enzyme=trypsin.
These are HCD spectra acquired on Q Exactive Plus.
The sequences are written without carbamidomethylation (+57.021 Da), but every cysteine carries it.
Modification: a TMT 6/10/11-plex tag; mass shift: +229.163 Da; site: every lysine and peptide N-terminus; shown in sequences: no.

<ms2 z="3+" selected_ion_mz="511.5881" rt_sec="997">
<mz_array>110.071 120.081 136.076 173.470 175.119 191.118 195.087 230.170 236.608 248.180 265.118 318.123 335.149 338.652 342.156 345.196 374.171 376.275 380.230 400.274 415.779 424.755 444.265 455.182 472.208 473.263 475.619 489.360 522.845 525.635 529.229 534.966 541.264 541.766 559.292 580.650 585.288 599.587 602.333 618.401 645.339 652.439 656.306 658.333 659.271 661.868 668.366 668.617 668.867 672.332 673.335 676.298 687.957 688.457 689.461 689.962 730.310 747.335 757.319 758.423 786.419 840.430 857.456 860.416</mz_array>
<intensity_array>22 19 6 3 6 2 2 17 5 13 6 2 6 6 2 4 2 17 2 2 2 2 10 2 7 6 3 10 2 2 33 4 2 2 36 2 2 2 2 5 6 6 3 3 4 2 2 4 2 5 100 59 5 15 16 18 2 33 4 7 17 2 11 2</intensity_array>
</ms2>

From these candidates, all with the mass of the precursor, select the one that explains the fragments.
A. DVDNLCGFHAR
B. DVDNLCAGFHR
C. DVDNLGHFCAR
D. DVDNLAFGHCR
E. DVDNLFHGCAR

D
Matching b and y ions: 9 for A, 9 for B, 9 for C, 17 for D and 9 for E.

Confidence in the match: confident
Identified fragments: b4 = 673.34; y5 = 676.30; b3 = 559.29; y6 = 747.34; y4 = 529.23; immonium H = 110.07; immonium F = 120.08; b5 = 786.42; tag ion = 230.17; b6 = 857.46; b2 = 444.27; y3 = 472.21; a5 = 758.42; y1 = 175.12; a4 = 645.34; y5^2 = 338.65; y4^2 = 265.12; y2 = 335.15; y3^2 = 236.61; b1 = 345.20; y5-NH3 = 659.27; b4-NH3 = 656.31; y6-NH3 = 730.31; y3-NH3 = 455.18; y2-NH3 = 318.12; int(FGH) = 342.16; y6^2 = 374.17; b6-NH3 = 840.43; y7 = 860.42; int(GH) = 195.09